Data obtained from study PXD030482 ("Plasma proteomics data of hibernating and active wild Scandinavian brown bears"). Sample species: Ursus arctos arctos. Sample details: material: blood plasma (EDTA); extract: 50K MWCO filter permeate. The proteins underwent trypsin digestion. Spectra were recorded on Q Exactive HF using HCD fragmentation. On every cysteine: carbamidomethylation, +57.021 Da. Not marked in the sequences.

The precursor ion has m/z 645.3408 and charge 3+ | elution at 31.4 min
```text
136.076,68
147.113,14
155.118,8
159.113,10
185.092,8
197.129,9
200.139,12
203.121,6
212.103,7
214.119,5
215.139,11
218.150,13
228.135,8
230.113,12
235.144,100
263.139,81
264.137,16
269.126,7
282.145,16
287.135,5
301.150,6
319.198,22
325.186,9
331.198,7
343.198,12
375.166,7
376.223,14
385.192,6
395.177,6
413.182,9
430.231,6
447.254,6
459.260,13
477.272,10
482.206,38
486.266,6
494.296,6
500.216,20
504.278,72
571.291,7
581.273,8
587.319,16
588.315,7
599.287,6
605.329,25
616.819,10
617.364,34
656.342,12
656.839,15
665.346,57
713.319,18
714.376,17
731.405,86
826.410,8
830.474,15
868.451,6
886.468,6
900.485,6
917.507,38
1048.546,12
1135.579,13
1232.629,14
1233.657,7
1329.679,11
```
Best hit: YVLTQPPSMSVNLGQTAK (very strong, 99%)
Modified residues: none; Formula: C85H140N22O27S; Calculated monoisotopic mass: 1932.9979 Da; Intensity explained: 85%; Bond coverage: 16 of 17; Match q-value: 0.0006; Measured neutral mass: 1933.001 Da; Stretches of unproven order: Y1-V2
Peak labels:
mz,ion
136.076,Y immonium
147.113,y1
185.092,int(PS)
197.129,int(LT-H2O)
200.139,y2-H2O
212.103,int(TQ-H2O)
214.119,int(VN)
215.139,int(LT)
218.150,y2
228.135,int(NL)
230.113,int(TQ)
235.144,a2
263.139,b2
269.126,int(GQT-H2O)
282.145,int(PPS)
287.135,int(GQT)
301.150,int(SVN)
319.198,y3
325.186,int(LTQ-H2O)
343.198,int(LTQ)
376.223,b3
430.231,y4-NH3
447.254,y4
459.260,y9++
477.272,b4
486.266,y5-H2O
500.216,int(PPSMS)
504.278,y5
587.319,b5-H2O
599.287,int(PPSMSV)
605.329,b5
616.819,y12++
617.364,y6
656.342,y13-H2O++
656.839,y13-H2O++ isotope
665.346,y13++
714.376,y7-NH3
731.405,y7
830.474,y8
868.451,b8-H2O
886.468,b8
900.485,y9-NH3
917.507,y9
1048.546,y10
1135.579,y11
1232.629,y12
1329.679,y13